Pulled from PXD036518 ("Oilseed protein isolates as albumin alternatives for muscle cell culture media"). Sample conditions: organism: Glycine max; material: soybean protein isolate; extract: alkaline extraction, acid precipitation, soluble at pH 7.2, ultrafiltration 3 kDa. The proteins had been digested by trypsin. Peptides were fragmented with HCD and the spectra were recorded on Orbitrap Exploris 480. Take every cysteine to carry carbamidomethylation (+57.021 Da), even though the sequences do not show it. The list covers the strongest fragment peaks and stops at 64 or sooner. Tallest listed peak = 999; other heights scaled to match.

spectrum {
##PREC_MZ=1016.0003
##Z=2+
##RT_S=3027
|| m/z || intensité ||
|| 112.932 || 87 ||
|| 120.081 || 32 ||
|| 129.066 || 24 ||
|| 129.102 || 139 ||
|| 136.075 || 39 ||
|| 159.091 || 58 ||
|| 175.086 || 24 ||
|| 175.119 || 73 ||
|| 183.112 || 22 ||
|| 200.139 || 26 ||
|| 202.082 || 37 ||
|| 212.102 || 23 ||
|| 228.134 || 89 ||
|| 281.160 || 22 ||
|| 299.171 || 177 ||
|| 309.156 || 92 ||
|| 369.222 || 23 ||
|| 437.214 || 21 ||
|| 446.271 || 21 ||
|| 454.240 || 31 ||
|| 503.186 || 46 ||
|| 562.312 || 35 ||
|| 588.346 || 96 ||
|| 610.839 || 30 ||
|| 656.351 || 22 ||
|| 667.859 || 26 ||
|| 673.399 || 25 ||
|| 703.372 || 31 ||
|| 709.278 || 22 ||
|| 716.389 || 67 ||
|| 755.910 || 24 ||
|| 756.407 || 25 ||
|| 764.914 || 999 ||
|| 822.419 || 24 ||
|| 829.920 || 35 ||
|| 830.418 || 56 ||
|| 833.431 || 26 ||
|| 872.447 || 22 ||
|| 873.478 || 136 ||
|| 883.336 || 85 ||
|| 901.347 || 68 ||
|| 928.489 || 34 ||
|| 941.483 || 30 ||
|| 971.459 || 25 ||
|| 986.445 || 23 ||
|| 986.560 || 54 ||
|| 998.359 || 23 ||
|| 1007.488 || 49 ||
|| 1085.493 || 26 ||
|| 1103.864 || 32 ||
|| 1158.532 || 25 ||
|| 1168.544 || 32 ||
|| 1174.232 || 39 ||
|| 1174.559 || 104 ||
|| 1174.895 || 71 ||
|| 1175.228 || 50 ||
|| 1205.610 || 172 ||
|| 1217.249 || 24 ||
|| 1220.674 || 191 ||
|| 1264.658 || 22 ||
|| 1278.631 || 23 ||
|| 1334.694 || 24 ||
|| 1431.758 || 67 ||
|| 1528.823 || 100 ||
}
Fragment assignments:
175.119  y1
588.346  y5
703.372  y6
873.478  y8
986.560  y9
562.312  y10^2+
1220.674  y11
610.839  y11^2+
667.859  y12^2+
1431.758  y13
716.389  y13^2+
1528.823  y14
764.914  y14^2+
822.419  y15^2+
202.082  b2
503.186  b4
1158.532  b10
755.910  y14-H2O^2+
756.407  y14-NH3^2+
1007.488  precursor-NH3^2+
212.102  int PN
309.156  int PPN
656.351  int PPNPHI
159.091  imm. W
Peptide call: NSWDPPNPHIGIN[+0.9840]VNSIR, 98%
PTMs: deamidation on N13 | Formula: C89H135N27O28 | Precursor mass error: -5.4 ppm | Share of listed intensity explained: 55% | Cleavages seen: 12 of 17 | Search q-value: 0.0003 | Source protein: Lectin (LE1, P05046) | Species: Glycine max